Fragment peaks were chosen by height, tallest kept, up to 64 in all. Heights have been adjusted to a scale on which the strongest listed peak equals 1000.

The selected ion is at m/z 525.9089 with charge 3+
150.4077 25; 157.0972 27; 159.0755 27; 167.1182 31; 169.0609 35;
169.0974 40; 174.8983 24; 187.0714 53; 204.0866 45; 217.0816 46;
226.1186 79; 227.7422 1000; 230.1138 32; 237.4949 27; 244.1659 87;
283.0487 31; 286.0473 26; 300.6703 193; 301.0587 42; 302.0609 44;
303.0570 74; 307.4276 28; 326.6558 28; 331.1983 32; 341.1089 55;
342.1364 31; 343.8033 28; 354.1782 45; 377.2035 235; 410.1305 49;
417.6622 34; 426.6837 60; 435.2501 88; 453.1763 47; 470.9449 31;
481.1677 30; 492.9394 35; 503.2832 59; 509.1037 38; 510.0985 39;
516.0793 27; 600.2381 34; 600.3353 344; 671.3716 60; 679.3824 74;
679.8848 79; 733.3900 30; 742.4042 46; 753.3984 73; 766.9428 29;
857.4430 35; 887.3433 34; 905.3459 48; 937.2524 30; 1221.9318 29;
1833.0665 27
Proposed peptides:
1. EGDGSATTDAAPATSPK, probability 99%
Mods: none
Elemental formula: C63H102N18O29
Calculated monoisotopic mass: 1574.7060 Da
Error: -0.7 ppm
Measured neutral mass: 1574.705 Da
Stretches of unproven order: E1-G2, D3-T8, A13-T14, P16-K17
Matched peaks:
150.4077 25 "unassigned"; 157.0972 27 "y3-H2O++"; 159.0755 27 "a2"; 167.1182 31 "unassigned"; 169.0609 35 "b2-H2O";
169.0974 40 "unassigned"; 174.8983 24 "unassigned"; 187.0714 53 "b2"; 204.0866 45 "unassigned"; 217.0816 46 "unassigned";
226.1186 79 "unassigned"; 227.7422 1000 "unassigned"; 230.1138 32 "unassigned"; 237.4949 27 "unassigned"; 244.1659 87 "y2";
283.0487 31 "unassigned"; 286.0473 26 "unassigned"; 300.6703 193 "y6++"; 301.0587 42 "unassigned"; 302.0609 44 "unassigned";
303.0570 74 "unassigned"; 307.4276 28 "unassigned"; 326.6558 28 "unassigned"; 331.1983 32 "y3"; 341.1089 55 "b4-H2O";
342.1364 31 "unassigned"; 343.8033 28 "unassigned"; 354.1782 45 "unassigned"; 377.2035 235 "unassigned"; 410.1305 49 "unassigned";
417.6622 34 "unassigned"; 426.6837 60 "unassigned"; 435.2501 88 "unassigned"; 453.1763 47 "unassigned"; 470.9449 31 "unassigned";
481.1677 30 "unassigned"; 492.9394 35 "unassigned"; 503.2832 59 "y5"; 509.1037 38 "unassigned"; 510.0985 39 "unassigned";
516.0793 27 "unassigned"; 600.2381 34 "unassigned"; 600.3353 344 "y6"; 671.3716 60 "y7"; 679.3824 74 "unassigned";
679.8848 79 "unassigned"; 733.3900 30 "unassigned"; 742.4042 46 "y8"; 753.3984 73 "unassigned"; 766.9428 29 "unassigned";
857.4430 35 "y9"; 887.3433 34 "b10-H2O"; 905.3459 48 "b10"; 937.2524 30 "unassigned"; 1221.9318 29 "unassigned";
1833.0665 27 "unassigned"

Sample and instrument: Protein cleavage by trypsin. Tandem mass spectra were obtained by HCD.